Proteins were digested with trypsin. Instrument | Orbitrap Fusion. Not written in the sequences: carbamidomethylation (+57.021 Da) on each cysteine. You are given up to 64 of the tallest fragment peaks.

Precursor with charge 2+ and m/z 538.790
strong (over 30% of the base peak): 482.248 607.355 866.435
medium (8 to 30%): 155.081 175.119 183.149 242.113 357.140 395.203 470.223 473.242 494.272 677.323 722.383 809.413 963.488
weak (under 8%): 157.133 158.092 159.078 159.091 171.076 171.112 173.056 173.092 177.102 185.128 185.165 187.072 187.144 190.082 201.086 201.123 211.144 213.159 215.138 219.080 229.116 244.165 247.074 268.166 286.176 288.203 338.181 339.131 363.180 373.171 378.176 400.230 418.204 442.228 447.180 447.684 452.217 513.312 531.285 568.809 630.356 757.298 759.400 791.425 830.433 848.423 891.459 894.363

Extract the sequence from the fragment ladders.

The 2+ precursor ion, m/z 538.790, has neutral mass 1075.565 Da.

Here is the y series, read from the C-terminus and starting from water plus a proton (19.018):
y1 175.119: +156.101 = R
y2 338.181: +163.062 = Y
y3 395.203: +57.022 = G
y4 494.272: +99.069 = V
y5 607.355: +113.083 = L/I
y6 722.383: +115.028 = D
y7 809.413: +87.030 = S
y8 866.435: +57.022 = G
y9 963.488: +97.053 = P
What is left from the last y ion to MH+: 113.08 = L/I

b ladder from the N-terminus, baseline proton = 1.007:
b2 211.144: +210.137 = a mass that would fit L/I + P
b3 268.166: +57.022 = G
b5 470.223: +202.057 = a mass that would fit D + S

The matched sequence, LPGSDLVGYR, has a theoretical mass of 1075.566 Da. Caveat: nothing in these steps tells L from I.

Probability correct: 99%
Explained peaks: y(8) (866.435); y(9)++ (482.248); y(5) (607.355); y(9) (963.488); y(7) (809.413); y(4) (494.272); y(3) (395.203); PGSD internal (357.140); PG internal (155.081); y(1) (175.119); a(2) (183.149); y(9)-H2O++ (473.242); y(6) (722.383); PGS internal (242.113); b(5) (470.223); b(2) (211.144); DL-CO internal (201.123); y(8)-H2O (848.423); LV-CO internal (185.165); y(1)-NH3 (158.092); a(5) (442.228); b(3) (268.166); y(3)-NH3 (378.176); DL internal (229.116); b(5)-H2O (452.217); LV internal (213.159); GSDL internal (373.171); y(2) (338.181)